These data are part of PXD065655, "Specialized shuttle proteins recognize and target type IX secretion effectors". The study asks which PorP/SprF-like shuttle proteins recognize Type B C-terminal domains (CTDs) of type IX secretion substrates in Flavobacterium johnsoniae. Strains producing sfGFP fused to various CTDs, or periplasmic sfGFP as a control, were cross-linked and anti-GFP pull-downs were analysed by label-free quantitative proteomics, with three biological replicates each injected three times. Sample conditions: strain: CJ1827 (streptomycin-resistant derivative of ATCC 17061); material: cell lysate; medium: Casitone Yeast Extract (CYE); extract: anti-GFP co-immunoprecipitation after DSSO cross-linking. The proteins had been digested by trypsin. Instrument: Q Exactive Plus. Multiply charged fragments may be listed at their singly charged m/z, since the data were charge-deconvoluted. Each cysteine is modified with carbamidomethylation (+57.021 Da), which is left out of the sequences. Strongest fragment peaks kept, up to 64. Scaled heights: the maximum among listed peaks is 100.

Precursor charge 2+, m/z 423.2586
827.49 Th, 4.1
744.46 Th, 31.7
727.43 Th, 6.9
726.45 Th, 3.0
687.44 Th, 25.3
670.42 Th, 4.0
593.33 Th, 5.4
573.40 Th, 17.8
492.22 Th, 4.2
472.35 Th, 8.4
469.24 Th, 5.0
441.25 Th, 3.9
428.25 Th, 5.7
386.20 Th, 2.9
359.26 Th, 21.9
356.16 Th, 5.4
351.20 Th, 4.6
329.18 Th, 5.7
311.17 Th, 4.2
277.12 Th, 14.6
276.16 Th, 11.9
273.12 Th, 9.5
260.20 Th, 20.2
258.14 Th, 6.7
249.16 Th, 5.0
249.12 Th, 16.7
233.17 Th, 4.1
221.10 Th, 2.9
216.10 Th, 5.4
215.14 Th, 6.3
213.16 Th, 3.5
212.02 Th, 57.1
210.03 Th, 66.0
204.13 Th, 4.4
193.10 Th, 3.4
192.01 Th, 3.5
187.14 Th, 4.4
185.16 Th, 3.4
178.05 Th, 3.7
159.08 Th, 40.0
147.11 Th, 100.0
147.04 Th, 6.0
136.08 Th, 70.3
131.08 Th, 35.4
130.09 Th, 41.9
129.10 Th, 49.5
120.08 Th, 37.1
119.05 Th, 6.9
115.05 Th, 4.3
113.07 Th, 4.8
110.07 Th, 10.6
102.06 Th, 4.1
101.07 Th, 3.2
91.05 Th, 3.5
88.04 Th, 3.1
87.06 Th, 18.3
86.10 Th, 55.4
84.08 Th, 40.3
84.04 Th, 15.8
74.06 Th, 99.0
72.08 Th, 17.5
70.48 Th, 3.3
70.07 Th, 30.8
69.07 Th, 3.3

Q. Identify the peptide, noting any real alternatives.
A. TGNTIVLK, probability 0.99

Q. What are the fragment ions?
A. y1 +K = 147.11, y2 +L = 260.20, y3 +V = 359.26, y4 +I = 472.35, y5 +T = 573.40, y6 +N = 687.44, y7 +G = 744.46, b2 +TG = 159.08, b3 +N = 273.12, y1-H2O = 129.10, y1-NH3 = 130.09, y6-NH3 = 670.42, y7-H2O = 726.45, y7-NH3 = 727.43, b4-H2O = 356.16, b5-H2O = 469.24, a1 = 74.06, a2 = 131.08, int. IV-CO = 185.16, int. TI-CO = 187.14, int. IV = 213.16, int. TI = 215.14, int. NT = 216.10, int. NTI-H2O = 311.17, int. NTI = 329.18, int. NTIV = 428.25, immonium V = 72.08, immonium K-NH3 = 84.08, immonium L/I = 86.10, immonium N = 87.06

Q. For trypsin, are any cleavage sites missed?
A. None were missed.